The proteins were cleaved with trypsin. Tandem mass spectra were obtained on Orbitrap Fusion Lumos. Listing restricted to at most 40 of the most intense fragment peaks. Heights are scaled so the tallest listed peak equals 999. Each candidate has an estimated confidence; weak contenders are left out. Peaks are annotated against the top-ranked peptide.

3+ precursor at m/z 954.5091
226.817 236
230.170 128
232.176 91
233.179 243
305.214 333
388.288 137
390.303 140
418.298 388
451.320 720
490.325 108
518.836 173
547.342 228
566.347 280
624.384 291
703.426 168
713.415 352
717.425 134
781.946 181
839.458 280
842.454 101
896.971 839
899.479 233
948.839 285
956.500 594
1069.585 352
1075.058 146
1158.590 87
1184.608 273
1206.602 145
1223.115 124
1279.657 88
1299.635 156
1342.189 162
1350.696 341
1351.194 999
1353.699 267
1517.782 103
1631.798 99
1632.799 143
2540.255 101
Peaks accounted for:
- 451.320: y1 +K[+304.2071]
- 566.347: y2 +D
- 713.415: y3 +F
- 842.454: y4 +E
- 899.479: y5 +G
- 956.500: y6 +G
- 1069.585: y7 +L
- 1184.608: y8 +D
- 1299.635: y9 +D
- 418.298: b1 +[+304.2071]-I
- 547.342: b2 +E
- 490.325: b3^2+ +K[+304.2071]
- 518.836: b4^2+ +G
- 624.384: b6^2+ +PN
- 717.425: b7^2+ +W
- 781.946: b8^2+ +E
- 839.458: b9^2+ +D
- 896.971: b10^2+ +D
- 1075.058: b14^2+
- 390.303: a1
- 948.839: precursor-NH3^3+
- 305.214: whole tag
Sequences that fit:
1. [+304.2071]-IEK[+304.2071]GPNWEDDLGGEFDK[+304.2071] (99%)
Mods: a TMTpro tag on the N-terminus, a TMTpro tag on K3 and a TMTpro tag on K17
Monoisotopic mass: 2860.5065 Da
Precursor error: -0.4 ppm
Intensity explained: 64%
Precursor neutral mass: 2860.505 Da